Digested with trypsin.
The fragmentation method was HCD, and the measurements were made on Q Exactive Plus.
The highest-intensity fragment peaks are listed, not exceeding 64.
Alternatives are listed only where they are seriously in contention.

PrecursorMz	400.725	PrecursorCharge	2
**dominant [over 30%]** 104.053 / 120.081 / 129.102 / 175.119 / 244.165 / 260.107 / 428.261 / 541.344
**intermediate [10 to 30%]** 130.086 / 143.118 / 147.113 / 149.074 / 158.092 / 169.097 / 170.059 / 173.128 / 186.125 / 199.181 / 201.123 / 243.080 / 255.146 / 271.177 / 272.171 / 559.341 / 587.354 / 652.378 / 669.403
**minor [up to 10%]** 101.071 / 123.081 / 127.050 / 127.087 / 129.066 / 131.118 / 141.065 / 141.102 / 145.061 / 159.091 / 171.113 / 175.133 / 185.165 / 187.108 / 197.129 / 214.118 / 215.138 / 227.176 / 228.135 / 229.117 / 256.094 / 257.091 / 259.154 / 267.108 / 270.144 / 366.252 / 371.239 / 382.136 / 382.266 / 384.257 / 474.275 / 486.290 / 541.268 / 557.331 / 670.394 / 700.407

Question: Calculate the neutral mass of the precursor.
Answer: 799.435 Da, obtained as 2 × (m/z − 1.00728).

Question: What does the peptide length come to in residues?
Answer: Residue count: 7.

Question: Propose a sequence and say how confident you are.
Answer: MQIGVPR
Certainty: firm
Close rivals: none

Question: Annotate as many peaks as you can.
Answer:
imm Q 101.071
imm M 104.053
IG-CO internal 143.118
y(1)-NH3 158.092
IG internal 171.113
y(1) 175.119
VP internal 197.129
b(2)-NH3 243.080
y(2)-NH3 255.146
b(2) 260.107
y(5) 2+ 271.177
y(2) 272.171
y(3) 371.239
y(4) 428.261
y(5) 541.344
y(6)-NH3 652.378
y(6) 669.403